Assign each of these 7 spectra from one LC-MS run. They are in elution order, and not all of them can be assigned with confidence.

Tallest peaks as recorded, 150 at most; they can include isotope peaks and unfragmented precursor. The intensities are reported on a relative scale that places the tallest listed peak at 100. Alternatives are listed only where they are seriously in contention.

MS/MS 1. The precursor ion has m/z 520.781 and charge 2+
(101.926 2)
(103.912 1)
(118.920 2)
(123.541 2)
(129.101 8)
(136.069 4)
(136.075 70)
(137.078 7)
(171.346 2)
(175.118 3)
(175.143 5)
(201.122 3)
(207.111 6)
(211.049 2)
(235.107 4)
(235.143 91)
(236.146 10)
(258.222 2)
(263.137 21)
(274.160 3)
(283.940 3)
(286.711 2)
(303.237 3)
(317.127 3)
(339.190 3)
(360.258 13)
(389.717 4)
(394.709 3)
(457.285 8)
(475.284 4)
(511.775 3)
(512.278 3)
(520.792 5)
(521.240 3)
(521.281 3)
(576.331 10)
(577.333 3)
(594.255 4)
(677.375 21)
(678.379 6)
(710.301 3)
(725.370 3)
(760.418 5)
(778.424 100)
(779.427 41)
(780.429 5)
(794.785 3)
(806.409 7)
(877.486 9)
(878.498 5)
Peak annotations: y_1-18 (129.101), Imm-Y (136.075), Imm-Y 13C (137.078), int. VT (201.122), a_2 (235.143), a_2 13C (236.146), b_2 (263.137), y_2 (303.237), y_6^2 (339.190), y_3 (360.258), y_7^2 (389.717), y_4 (475.284), precursor-18^2 (511.775), precursor-18^2 13C (512.278), y_5 (576.331), y_5 13C (577.333), y_6 (677.375), y_6 13C (678.379), y_7-18 (760.418), y_7 (778.424), y_7 13C (779.427), y_7 13C2 (780.429), y_8 (877.486)
Proposed peptide: YVTTTDGK(+28.03)K
Certainty: 70%
Not ruled out: YVTTTDGKK(+28.03) (prob. 15%)
Measured neutral mass: 1039.547 Da

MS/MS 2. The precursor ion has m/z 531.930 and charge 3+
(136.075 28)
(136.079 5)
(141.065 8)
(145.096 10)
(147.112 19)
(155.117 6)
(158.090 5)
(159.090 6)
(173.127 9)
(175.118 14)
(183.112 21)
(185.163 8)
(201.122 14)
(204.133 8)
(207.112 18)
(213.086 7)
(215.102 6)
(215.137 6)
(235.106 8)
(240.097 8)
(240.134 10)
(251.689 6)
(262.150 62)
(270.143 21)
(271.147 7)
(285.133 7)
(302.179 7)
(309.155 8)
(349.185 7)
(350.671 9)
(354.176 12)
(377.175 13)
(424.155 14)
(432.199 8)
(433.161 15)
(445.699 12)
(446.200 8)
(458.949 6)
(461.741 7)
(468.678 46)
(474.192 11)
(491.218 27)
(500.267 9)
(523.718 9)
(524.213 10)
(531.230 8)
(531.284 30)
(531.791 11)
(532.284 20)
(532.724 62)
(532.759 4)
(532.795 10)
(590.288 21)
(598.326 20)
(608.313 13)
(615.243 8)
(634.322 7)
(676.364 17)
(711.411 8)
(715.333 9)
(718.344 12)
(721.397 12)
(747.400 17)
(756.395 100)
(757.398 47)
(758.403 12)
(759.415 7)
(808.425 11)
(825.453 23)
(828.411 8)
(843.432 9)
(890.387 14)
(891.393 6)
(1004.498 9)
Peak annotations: Imm-Y (136.075), y_1-17 (158.090), y_1 (175.118), y_2 (262.150), y_6-18^2 (350.671), y_3 (377.175), y_4-17 (474.192), y_4 (491.218), y_5 (590.288), b_6 (676.364), y_6 (718.344), b_7 (747.400), b_9 (1004.498)
Proposed peptide: IKGDVYAEQVNN(+0.98)SR
Certainty: 99%
Not ruled out: none
Formula: C67H108N20O25
Measured neutral mass: 1592.768 Da

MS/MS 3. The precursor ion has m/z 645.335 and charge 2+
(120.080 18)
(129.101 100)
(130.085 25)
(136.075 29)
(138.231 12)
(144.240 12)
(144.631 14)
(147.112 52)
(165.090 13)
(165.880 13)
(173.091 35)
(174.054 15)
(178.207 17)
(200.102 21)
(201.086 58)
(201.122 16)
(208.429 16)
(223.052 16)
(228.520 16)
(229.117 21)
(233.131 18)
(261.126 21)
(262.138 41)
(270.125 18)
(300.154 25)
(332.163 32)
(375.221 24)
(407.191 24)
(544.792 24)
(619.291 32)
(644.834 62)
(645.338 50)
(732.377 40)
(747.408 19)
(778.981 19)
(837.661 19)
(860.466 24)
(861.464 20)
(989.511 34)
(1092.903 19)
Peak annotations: y_1-18 (129.101), y_1-17 (130.085), y_1 (147.112), a_2 (173.091), b_2 (201.086), int. EV-28 (201.122), int. EV (229.117), y_2 (262.138), b_3 (300.154), y_3 (375.221), y_9^2 (544.792), y_5 (619.291), precursor^2 (644.834), precursor^2 13C (645.338), y_6 (732.377), y_7 (860.466), y_7 13C (861.464), y_8 (989.511)
Proposed peptide: AEVEKIEDIDK at M+1
Certainty: 99%
Not ruled out: none
Formula: C55H93N13O22
Measured neutral mass: 1288.655 Da (M+1 peak)

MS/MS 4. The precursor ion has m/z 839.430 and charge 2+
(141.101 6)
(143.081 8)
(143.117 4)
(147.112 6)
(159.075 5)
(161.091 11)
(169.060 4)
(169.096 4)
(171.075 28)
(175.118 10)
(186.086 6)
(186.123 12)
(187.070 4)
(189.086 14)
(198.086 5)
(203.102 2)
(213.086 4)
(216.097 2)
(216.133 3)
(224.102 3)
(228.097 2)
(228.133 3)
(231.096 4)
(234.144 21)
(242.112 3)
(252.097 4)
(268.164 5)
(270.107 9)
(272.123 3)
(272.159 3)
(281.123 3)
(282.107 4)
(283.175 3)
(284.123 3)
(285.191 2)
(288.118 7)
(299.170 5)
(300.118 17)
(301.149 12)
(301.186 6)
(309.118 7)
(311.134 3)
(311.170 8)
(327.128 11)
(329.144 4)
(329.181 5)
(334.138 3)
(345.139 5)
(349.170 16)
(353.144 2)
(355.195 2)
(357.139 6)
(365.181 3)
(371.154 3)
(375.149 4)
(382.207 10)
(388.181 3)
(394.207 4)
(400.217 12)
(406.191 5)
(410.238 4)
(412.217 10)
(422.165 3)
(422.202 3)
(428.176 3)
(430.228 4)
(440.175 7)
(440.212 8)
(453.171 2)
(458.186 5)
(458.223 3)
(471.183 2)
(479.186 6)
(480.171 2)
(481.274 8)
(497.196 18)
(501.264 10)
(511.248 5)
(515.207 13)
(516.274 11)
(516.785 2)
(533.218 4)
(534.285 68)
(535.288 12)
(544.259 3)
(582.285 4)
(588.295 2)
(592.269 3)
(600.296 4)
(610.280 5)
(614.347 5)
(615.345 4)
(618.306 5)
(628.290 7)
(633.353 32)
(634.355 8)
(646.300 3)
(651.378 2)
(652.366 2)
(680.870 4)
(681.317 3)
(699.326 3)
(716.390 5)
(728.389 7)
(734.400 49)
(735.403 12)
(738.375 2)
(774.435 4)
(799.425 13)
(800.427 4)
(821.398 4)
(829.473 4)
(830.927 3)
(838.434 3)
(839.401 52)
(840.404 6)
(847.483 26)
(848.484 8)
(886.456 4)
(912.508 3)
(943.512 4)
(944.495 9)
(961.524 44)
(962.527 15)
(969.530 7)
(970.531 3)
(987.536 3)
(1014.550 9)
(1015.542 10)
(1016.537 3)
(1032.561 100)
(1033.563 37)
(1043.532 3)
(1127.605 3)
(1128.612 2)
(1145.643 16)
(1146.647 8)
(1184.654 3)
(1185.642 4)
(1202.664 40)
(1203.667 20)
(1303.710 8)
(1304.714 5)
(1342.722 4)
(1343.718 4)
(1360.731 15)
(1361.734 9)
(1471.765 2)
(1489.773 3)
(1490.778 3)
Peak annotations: y_1 (147.112), int. GT (159.075), a_2 (161.091), int. EG-18 (169.060), b_2-18 (171.075), int. AN (186.086), int. EG (187.070), b_2 (189.086), int. GTG-18 (198.086), int. TE-28 (203.102), int. TE-18 (213.086), int. GTG (216.097), y_2-18 (216.133), int. NL (228.133), int. TE (231.096), y_2 (234.144), int. TEG-18 (270.107), int. TGI (272.159), int. VK(+57.02) (285.191), int. TEG (288.118), int. IAN (299.170), b_3-18 (300.118), int. K(+57.02)D (301.149), int. NLT-18 (311.170), int. NLT (329.181), int. EGTG (345.139), y_3 (349.170), b_4-18 (357.139), b_4 (375.149), int. K(+57.02)DS (388.181), int. VK(+57.02)D (400.217), b_5-18 (458.186), int. TVK(+57.02)D (501.264), b_6-18 (515.207), y_4-18 (516.274), y_9^2 (516.785), b_6 (533.218), y_4 (534.285), y_4 13C (535.288), a_7 (618.306), b_7-18 (628.290), y_5 (633.353), y_5 13C (634.355), b_7 (646.300), y_12^2 (652.366), y_13^2 (680.870), b_8-18 (699.326), y_6-18 (716.390), y_6 (734.400), y_6 13C (735.403), y_7-18 (829.473), y_7 (847.483), y_7 13C (848.484), y_8-18 (943.512), y_8-17 (944.495), y_8 (961.524), y_8 13C (962.527), y_9-18 (1014.550), y_9-17 (1015.542), y_9-17 13C (1016.537), y_9 (1032.561), y_9 13C (1033.563), y_10 (1145.643), y_10 13C (1146.647), y_11-18 (1184.654), y_11-17 (1185.642), y_11 (1202.664), y_11 13C (1203.667), y_12 (1303.710), y_12 13C (1304.714), y_13-18 (1342.722), y_13-18 13C (1343.718), y_13 (1360.731), y_13 13C (1361.734), y_14-18 (1471.765), y_14 (1489.773), y_14 13C (1490.778)
Proposed peptide: STEGTGIANLTVK(+57.02)DSK
Certainty: 70%
Not ruled out: none
Measured neutral mass: 1676.845 Da

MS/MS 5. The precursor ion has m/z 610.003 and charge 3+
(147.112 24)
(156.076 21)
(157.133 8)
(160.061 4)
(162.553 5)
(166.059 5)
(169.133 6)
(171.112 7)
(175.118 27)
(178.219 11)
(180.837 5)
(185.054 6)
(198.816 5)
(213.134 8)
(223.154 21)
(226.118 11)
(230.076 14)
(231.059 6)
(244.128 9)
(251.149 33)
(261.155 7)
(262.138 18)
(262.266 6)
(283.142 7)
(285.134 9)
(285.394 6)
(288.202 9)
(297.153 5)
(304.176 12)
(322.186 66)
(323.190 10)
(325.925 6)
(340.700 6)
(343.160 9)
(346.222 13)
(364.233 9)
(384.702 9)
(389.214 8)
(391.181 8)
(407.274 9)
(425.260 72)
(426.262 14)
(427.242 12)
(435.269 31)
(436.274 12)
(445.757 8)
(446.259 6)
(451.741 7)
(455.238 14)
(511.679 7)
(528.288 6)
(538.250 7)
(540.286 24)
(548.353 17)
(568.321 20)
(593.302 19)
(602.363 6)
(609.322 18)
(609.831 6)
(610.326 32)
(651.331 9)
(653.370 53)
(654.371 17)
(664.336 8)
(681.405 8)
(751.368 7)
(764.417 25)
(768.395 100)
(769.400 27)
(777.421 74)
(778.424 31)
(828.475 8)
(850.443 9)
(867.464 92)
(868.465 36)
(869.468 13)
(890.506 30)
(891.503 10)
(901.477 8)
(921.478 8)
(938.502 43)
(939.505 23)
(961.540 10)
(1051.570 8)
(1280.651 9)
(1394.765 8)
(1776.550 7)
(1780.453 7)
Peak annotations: a_2 (157.133), int. AV (171.112), y_1 (175.118), y_3^2 (213.134), int. IH-28 (223.154), int. NN(+0.98) (230.076), int. IH (251.149), y_2 (288.202), b_3-18 (304.176), b_3 (322.186), b_3 13C (323.190), int. LNN(+0.98) (343.160), int. IHI (364.233), y_6^2 (384.702), b_7^2 (389.214), a_4 (407.274), y_3 (425.260), y_3 13C (426.262), b_4 (435.269), b_4 13C (436.274), b_8^2 (445.757), b_8^2 13C (446.259), y_4 (540.286), b_5 (548.353), y_5 (653.370), y_5 13C (654.371), y_6-17 (751.368), y_6 (768.395), y_6 13C (769.400), b_7 (777.421), b_7 13C (778.424), y_7-17 (850.443), y_7 (867.464), y_7 13C (868.465), y_7 13C2 (869.468), b_8 (890.506), b_8 13C (891.503), y_8-17 (921.478), y_8 (938.502), y_8 13C (939.505), b_9 (961.540), y_11 (1280.651)
Proposed peptide: AIHILNN(+0.98)LAVDLDHLR
Certainty: 60%
Not ruled out: AIHILN(+0.98)NLAVDLDHLR (prob. 35%)
Measured neutral mass: 1826.987 Da

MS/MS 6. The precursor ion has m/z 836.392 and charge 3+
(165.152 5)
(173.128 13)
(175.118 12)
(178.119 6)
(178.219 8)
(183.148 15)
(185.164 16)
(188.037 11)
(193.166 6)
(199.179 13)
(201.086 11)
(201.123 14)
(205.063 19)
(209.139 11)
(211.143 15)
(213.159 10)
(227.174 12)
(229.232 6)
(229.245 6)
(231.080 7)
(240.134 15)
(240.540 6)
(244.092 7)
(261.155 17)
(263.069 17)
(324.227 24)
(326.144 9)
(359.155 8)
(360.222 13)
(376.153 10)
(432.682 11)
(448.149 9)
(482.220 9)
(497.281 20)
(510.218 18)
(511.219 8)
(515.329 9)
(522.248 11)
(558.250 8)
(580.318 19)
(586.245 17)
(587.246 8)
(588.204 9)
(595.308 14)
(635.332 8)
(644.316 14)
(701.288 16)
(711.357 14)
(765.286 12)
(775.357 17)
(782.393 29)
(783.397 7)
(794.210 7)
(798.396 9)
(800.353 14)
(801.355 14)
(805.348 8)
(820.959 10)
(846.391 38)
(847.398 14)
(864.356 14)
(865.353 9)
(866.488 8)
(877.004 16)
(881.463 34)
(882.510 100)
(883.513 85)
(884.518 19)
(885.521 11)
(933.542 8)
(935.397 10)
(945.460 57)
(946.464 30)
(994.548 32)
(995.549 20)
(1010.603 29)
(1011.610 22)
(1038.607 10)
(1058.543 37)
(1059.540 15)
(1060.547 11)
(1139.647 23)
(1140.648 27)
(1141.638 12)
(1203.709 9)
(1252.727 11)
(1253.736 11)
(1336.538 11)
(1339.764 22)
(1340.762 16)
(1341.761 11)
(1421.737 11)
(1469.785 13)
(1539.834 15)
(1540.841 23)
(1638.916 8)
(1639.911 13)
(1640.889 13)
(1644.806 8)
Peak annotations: y_2 (261.155), int. ASAE (359.155), y_3 (360.222), y_4 (497.281), y_5-64 (580.318), y_5 (644.316), y_6-64 (711.357), b_8 (765.286), y_6 (775.357), y_7-64 (782.393), y_7-64 13C (783.397), y_7 (846.391), y_7 13C (847.398), b_9 (864.356), b_9 13C (865.353), y_8-64 (881.463), b_10 (935.397), y_8 (945.460), y_8 13C (946.464), y_9-64 (994.548), y_9-64 13C (995.549), y_9 (1058.543), y_9 13C (1059.540), y_9 13C2 (1060.547), b_14 (1336.538)
Proposed peptide: GMGGAM(+31.99)DLVASAENIIVAMM(+15.99)HVNK
Certainty: 55%
Not ruled out: GM(+31.99)GGAMDLVASAENIIVAMM(+15.99)HVNK (prob. 30%)
Measured neutral mass: 2506.154 Da

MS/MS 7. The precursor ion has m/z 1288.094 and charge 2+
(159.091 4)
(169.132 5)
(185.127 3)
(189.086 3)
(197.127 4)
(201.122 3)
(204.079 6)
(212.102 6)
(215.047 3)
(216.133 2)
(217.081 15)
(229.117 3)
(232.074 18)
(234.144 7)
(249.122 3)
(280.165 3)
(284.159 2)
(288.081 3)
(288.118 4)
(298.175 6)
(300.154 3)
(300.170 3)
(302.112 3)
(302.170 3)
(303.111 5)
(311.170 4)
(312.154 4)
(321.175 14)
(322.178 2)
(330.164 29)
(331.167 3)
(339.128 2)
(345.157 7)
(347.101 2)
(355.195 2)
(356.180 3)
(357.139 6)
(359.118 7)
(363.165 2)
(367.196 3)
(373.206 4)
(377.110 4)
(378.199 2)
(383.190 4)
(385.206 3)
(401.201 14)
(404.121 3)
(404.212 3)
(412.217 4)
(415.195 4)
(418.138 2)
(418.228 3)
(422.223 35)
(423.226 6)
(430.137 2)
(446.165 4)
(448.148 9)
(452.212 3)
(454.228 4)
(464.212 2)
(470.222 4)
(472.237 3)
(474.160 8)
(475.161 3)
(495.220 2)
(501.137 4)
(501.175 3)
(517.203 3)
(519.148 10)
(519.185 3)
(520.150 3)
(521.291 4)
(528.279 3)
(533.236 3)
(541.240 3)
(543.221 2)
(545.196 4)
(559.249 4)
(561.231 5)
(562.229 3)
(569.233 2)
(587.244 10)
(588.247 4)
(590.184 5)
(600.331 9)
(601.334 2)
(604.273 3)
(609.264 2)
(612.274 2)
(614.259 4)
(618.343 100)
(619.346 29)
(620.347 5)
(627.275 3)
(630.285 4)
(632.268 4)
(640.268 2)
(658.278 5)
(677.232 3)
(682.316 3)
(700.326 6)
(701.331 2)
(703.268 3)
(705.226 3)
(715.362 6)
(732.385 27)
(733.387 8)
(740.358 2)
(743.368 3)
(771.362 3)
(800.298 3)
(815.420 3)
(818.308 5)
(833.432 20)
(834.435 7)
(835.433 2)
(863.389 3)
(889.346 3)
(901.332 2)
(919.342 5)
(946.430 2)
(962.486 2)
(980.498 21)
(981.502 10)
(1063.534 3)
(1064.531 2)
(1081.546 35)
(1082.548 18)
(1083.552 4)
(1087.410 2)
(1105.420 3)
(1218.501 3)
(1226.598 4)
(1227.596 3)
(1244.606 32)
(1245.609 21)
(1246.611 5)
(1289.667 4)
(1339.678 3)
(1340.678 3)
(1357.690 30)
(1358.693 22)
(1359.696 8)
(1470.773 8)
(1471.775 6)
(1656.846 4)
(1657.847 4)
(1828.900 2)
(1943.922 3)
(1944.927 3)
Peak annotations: Imm-W (159.091), int. PV-28 (169.132), int. IA (185.127), a_2 (189.086), int. PV (197.127), int. VT (201.122), int. AC(+57.02)-28 (204.079), int. NP (212.102), y_2-18 (216.133), b_2 (217.081), int. DI (229.117), int. AC(+57.02) (232.074), y_2 (234.144), int. TF (249.122), int. PVT-18 (280.165), int. N(+0.98)GD (288.081), int. PVT (298.175), int. DIA (300.154), int. WI (300.170), int. DW (302.112), a_3 (302.170), int. AC(+57.02)A (303.111), int. NPV (311.170), b_3-18 (312.154), y_3 (321.175), y_3 13C (322.178), b_3 (330.164), b_3 13C (331.167), int. IAC(+57.02) (345.157), int. C(+57.02)AN(+0.98) (347.101), int. AN(+0.98)GD (359.118), int. FTN (363.165), a_4 (373.206), int. LYT (378.199), b_4-18 (383.190), int. PVTS (385.206), b_4 (401.201), int. C(+57.02)AN(+0.98)G (404.121), y_4-18 (404.212), int. TNPV (412.217), int. DWI (415.195), int. AC(+57.02)AN(+0.98) (418.138), y_4 (422.223), y_4 13C (423.226), int. TFTN (464.212), int. PVTSS (472.237), int. N(+0.98)GDW (474.160), int. N(+0.98)GDW 13C (475.161), y_5 (521.291), int. DWIL (528.279), a_5 (533.236), b_5-18 (543.221), b_5 (561.231), b_5 13C (562.229), y_6-18 (600.331), y_6-18 13C (601.334), a_6 (604.273), b_6-18 (614.259), y_6 (618.343), y_6 13C (619.346), y_6 13C2 (620.347), b_6 (632.268), y_7-17 (715.362), y_7 (732.385), y_7 13C (733.387), y_8-18 (815.420), y_8 (833.432), y_8 13C (834.435), y_8 13C2 (835.433), b_9-18 (901.332), b_9 (919.342), y_9-18 (962.486), y_9 (980.498), y_9 13C (981.502), y_10-18 (1063.534), y_10-18 13C (1064.531), y_10 (1081.546), y_10 13C (1082.548), y_10 13C2 (1083.552), b_10-18 (1087.410), b_10 (1105.420), b_11 (1218.501), y_11-18 (1226.598), y_11-18 13C (1227.596), y_11 (1244.606), y_11 13C (1245.609), y_11 13C2 (1246.611), y_12-18 (1339.678), y_12-17 (1340.678), y_12 (1357.690), y_12 13C (1358.693), y_12 13C2 (1359.696), y_13 (1470.773), y_13 13C (1471.775), y_14 (1656.846), y_14 13C (1657.847), y_16 (1828.900), y_17 (1943.922), y_17 13C (1944.927)
Proposed peptide: TDIAC(+57.02)AN(+0.98)GDWILYTFTNPVTSSK
Certainty: 95%
Not ruled out: none
Formula: C114H171N27O39S
Measured neutral mass: 2574.173 Da

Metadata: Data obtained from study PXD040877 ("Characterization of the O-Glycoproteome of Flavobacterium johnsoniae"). Derived from Flavobacterium johnsoniae UW101. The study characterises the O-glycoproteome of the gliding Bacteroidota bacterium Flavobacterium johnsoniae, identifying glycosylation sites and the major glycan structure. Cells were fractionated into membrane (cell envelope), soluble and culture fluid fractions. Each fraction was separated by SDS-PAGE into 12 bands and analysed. The sample: strain: UW101; material: soluble fraction; extract: SDS-PAGE gel bands, trypsin digest. The digestion used trypsin. Spectra were acquired on Orbitrap Fusion Lumos.